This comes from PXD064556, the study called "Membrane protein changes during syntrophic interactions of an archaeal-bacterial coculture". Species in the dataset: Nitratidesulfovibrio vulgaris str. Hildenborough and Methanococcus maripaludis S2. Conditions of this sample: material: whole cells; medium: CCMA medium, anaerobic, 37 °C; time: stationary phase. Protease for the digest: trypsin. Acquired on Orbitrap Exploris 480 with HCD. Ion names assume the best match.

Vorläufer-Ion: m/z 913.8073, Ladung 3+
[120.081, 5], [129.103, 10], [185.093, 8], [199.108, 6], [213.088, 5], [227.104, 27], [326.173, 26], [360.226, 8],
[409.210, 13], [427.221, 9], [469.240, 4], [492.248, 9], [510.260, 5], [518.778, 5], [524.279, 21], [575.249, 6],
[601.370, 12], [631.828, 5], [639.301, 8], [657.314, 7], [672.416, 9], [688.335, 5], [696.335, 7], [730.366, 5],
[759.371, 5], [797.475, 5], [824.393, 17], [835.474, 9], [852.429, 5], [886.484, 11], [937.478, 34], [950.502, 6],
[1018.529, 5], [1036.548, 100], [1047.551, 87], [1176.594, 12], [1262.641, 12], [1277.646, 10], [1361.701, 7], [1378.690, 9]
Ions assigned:
mz,ion
360.226,y_4
601.370,y_7 +GAI
835.474,y_9 +YA
950.502,y_10 +D
1047.551,y_11 +P
524.279,y_11++
1176.594,y_12 +E
1277.646,y_13 +T
1378.690,y_14 +T
852.429,y_17++ +PEV
696.335,b_7
824.393,b_8 +Q
937.478,b_9 +I
469.240,b_9++
1036.548,b_10 +V
518.778,b_10++
1262.641,b_12 +PE
631.828,b_12++
1361.701,b_13 +V
129.103,y_1-H2O
1018.529,b_10-H2O
510.260,b_10-NH3++
185.093,int(PD-CO)
199.108,int(PE-CO)
213.088,int(PD)
227.104,int(PE)
326.173,int(VPE)
427.221,int(PEVT)
575.249,int(PDYAGA)
657.314,int(PEVTTE)
Match: N[+0.9840]GTITHAQIVPEVTTEPDYAGAIAAAK (confidence 90%)
Molecular formula: C120H191N31O42
Backbone bonds with an ion: 13 of 26
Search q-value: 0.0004
Measured neutral mass: 2738.400 Da
Order taken from the database: N1-A7, P11-E12, Y19-A20, G21-I23, A24-K27